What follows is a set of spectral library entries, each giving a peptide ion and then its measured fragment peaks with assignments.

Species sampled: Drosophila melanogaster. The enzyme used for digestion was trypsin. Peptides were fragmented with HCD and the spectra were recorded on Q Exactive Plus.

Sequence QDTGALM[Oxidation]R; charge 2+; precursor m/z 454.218
63.367;8
63.368;79
63.370;7
70.066;24
70.256;5
72.082;20
74.061;16 imm(T)
84.045;14 imm(Q-NH3)
84.081;23
86.097;50 imm(L/I)
87.056;6
97.171;15
101.072;15 a1+
102.056;5
110.072;19
112.087;8 imm(R-NH3)
120.081;6
127.087;8
129.102;26
130.086;8
131.082;4
136.076;81
147.113;13
155.082;10
157.134;16
158.092;4 y1-NH3+
159.113;13
175.119;22 y1+
187.144;10
197.129;4
215.139;10
226.082;8 b2-H2O+
226.119;5
227.067;9 b2-NH3+
244.092;6 b2+
244.130;4
249.160;85
277.155;30
322.155;12 y2+
328.114;4 b3-NH3+
332.677;6 y6++
348.192;6
367.125;6
367.688;13
371.241;5 y3-CH4SO+
385.135;10 b4-NH3+
387.116;4
404.700;5
413.214;37
416.824;5
435.240;17 y3+
444.731;4
445.213;36 prec-H2O++
474.243;6
506.276;6 y4+
561.273;22
563.298;14 y5+
600.346;9 y6-CH4SO+
606.323;4
632.311;100
664.344;9 y6+
666.293;4
744.607;7
745.397;9
Match confidence: 99%

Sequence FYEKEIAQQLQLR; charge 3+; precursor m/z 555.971
120.081;100 imm(F)
129.102;27
130.087;7
136.076;42 imm(Y)
147.113;7
157.134;5
173.129;6
175.119;23 y1+
185.165;5
197.129;6
200.103;6 int(AQ)
201.123;3
215.139;3
226.065;11
240.098;3
240.134;11 int(EK-H2O)
242.150;4 int(QL)
258.145;7 int(EK)
283.144;54 a2+
288.203;14 y2+
311.140;13 b2+
320.201;4
369.177;3 int(EKE-H2O)
384.230;8
387.187;6 int(EKE)
391.708;6
399.235;5 y3-NH3+
416.262;30 y3+
420.241;3 y7-NH3++
427.227;7
440.183;3 b3+
442.266;3 int(KEIA)
505.252;4 b8++
529.346;52 y4+
547.343;4
550.252;4 int(YEKE)
553.300;3
569.281;3 b9++
605.351;4 y10-NH3++
613.865;7 y10++
640.377;10 y5-NH3+
657.404;44 y5+
660.867;3
661.368;5
663.338;3
669.382;3 y11-H2O++
669.875;9 y11-NH3++
678.387;14 y11++
697.318;12 b5+
751.407;9 y12-NH3++
759.917;11 y12++
768.363;4
768.438;18 y6-NH3+
785.463;17 y6+
810.401;11 b6+
839.471;7 y7-NH3+
852.494;4
856.501;16 y7+
860.476;3
881.442;13 b7+
885.551;8
969.583;7 y8+
1009.500;5 b8+
1098.628;6 y9+
Match confidence: 99%

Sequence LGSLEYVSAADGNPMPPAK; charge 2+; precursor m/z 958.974
136.076;7 imm(Y)
147.113;5 y1+
171.113;4 b2+
173.129;4
175.119;14
201.124;5 y2-NH3+
215.139;4 int(LE-CO)
218.150;4 y2+
240.135;10 b3-H2O+
243.134;9 int(LE)
244.166;9
258.145;14 b3+
284.160;9
315.203;11 y3+
325.224;7
330.166;5 int(SLE)
339.203;4
343.234;6
353.219;5 b4-H2O+
369.178;6
387.188;10 int(GSLE)
392.182;4 int(EYV)
394.246;8 y4-H2O+
412.256;100 y4+
437.239;4
472.277;6 a5+
482.262;9 b5-H2O+
500.272;9 b5+
550.252;6
618.313;7
631.308;6
640.349;13 y6+
645.326;13 b6-H2O+
663.337;9 b6+
685.367;6
689.433;13
716.404;5
717.388;4
734.412;7 a7+
743.387;4
744.392;8 b7-H2O+
762.403;9 b7+
774.961;5
811.413;19 y8+
855.475;9
902.457;5 b9-H2O+
916.473;4
926.438;21 y9+
927.429;6
949.033;7
952.482;4
997.477;29 y10+
1002.511;6
1068.514;24 y11+
1155.547;88 y12+
1155.672;6
1160.600;4
1166.599;5
1225.643;7
1226.643;10
1254.616;39 y13+
1254.746;5
1417.679;30 y14+
1546.721;15 y15+
Match confidence: 99%